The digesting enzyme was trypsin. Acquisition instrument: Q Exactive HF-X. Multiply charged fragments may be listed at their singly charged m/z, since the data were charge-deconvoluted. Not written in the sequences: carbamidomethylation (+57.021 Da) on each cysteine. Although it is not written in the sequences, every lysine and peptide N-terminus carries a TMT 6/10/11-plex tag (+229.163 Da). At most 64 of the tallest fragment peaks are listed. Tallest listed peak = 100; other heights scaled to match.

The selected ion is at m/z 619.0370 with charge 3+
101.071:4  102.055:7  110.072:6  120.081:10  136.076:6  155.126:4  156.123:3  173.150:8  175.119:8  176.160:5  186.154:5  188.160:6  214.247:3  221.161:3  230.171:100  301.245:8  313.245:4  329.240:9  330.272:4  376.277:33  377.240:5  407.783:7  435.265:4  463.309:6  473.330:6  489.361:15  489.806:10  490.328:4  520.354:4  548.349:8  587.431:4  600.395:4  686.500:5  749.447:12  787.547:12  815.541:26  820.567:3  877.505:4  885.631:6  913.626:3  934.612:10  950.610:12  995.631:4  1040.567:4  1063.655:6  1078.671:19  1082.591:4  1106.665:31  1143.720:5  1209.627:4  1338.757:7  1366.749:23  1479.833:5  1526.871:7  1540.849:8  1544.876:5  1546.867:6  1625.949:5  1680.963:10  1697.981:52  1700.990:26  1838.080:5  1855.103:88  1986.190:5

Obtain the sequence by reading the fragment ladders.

Charge 3+ and m/z 619.0370 put the neutral mass of the precursor at 1854.089 Da.

Starting from water plus a proton (19.018), the y series reads from the C-terminus:
y1 376.277: +357.259 = K(+229.16)
y2 489.361: +113.084 = L/I
y4 749.447: +260.086 = a gap that may be E + M (this step gives no order)
y5 877.505: +128.058 = Q
y6 1040.567: +163.062 = Y
y8 1526.871: +486.304 = a gap that may be E + K(+229.16) (this step gives no order)
From: last y ion; to: whole peptide (MH+); difference: 328.23 = V with the terminal +229.16

Reading the b ions from the N-terminus, with a proton (1.007) as the start:
b1 329.240: +328.233 = V with the terminal +229.16
b2 686.500: +357.260 = K(+229.16)
b3 815.541: +129.041 = E
b5 1106.665: +291.124 = a gap that may be Q + Y (this step gives no order)
b7 1366.749: +260.084 = a gap that may be E + M (this step gives no order)
b8 1479.833: +113.084 = L/I
From the final b ion to the full peptide (MH+, water subtracted): 357.25 = K(+229.16)

These singly charged ions give only part of the sequence: VKEYQ<260.084>LK. L is written for L/I.

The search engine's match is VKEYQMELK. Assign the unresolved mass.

ME accounts for the 260.084 gap (calc. 260.083).
Peptide mass: 1854.089 Da (calculated).

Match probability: 0.99
Fragment ions: 230.171 (tag ion), 1855.103 (parent), 376.277 (y1), 1106.665 (b5), 815.541 (b3), 1366.749 (b7), 1078.671 (a5), 489.361 (y2), 787.547 (a3), 749.447 (y4), 489.806 (b4++), 329.240 (b1), 301.245 (a1), 1338.757 (a7), 1526.871 (y8), 102.055 (Imm-E), 136.076 (Imm-Y), 686.500 (b2), 1479.833 (b8), 877.505 (y5), 1040.567 (y6), 600.395 (y3-H2O), 101.071 (Imm-Q)